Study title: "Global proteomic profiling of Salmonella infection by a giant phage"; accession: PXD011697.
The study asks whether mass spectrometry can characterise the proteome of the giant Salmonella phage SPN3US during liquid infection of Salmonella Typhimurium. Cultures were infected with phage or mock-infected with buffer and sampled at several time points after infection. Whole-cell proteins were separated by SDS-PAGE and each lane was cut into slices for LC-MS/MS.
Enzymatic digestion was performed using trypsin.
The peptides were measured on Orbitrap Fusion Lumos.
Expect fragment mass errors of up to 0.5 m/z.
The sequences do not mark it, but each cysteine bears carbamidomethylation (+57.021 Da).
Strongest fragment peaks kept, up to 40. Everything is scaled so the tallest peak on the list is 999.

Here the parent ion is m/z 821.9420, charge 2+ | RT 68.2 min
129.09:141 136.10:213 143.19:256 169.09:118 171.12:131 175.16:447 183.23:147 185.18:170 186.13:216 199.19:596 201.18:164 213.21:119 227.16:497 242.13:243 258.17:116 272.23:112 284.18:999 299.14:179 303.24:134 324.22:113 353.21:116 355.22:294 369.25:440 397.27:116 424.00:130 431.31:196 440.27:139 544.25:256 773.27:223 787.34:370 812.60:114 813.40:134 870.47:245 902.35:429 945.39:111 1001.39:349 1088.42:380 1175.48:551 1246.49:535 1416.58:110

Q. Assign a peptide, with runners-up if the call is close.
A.
- LLGIASSVDNEIQQR (confidence 0.99)

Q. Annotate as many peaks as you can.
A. 175.16 y1, 199.19 a2, 227.16 b2, 284.18 b3, 303.24 y2, 369.25 a4, 397.27 b4, 431.31 y3, 440.27 a5, 544.25 y4, 787.34 y6, 902.35 y7, 1001.39 y8, 1088.42 y9, 1175.48 y10, 1246.49 y11, 1416.58 y13

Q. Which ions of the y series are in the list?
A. y1, y2, y3, y4, y6, y7, y8, y9, y10, y11 and y13.

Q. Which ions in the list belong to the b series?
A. b2, b3 and b4.

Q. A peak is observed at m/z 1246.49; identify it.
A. At m/z 1246.49 the ion is y11, which denotes the last 11 residues (ASSVDNEIQQR), charge 1+.